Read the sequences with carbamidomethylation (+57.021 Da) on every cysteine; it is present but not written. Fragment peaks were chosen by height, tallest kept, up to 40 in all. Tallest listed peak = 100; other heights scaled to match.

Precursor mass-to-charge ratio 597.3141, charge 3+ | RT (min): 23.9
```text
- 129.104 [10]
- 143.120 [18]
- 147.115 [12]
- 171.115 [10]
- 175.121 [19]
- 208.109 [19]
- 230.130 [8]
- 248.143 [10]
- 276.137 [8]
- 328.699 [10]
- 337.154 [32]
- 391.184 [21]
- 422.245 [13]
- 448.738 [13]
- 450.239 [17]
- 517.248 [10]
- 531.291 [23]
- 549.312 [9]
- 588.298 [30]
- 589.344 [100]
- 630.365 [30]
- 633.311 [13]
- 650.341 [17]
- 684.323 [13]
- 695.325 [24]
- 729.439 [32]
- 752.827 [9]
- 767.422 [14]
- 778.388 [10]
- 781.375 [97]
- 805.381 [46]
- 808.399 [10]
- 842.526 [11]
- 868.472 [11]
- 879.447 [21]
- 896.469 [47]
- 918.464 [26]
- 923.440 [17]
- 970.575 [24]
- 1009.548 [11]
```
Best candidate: LSRPNAQELPSMYQR
Est. probability: 85%
Next best: something else (prob. 15%)
Mods: none
Molecular formula: C76H124N24O24S
Calculated monoisotopic mass: 1788.8941 Da
Mass error: +14.7 ppm
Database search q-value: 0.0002
Protein: Prohibitin-2 (PHB2, Q99623)
Species: Homo sapiens
Specificity: one end was not made by the enzyme
Labelled peaks:
y1: 175.121
y5: 684.323
y6: 781.375
y6++: 391.184
b7: 767.422
b8: 896.469
b8++: 448.738
b9: 1009.548
b14++: 808.399
b8-NH3: 879.447
a8: 868.472

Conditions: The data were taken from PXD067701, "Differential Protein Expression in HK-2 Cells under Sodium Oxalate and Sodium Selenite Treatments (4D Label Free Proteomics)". Sample from Homo sapiens. Experimental condition: strain: HK-2; material: cells; treatment: sodium oxalate. Enzymatic digestion was performed using trypsin. For these measurements the instrument was Q Exactive and fragmentation was done by HCD.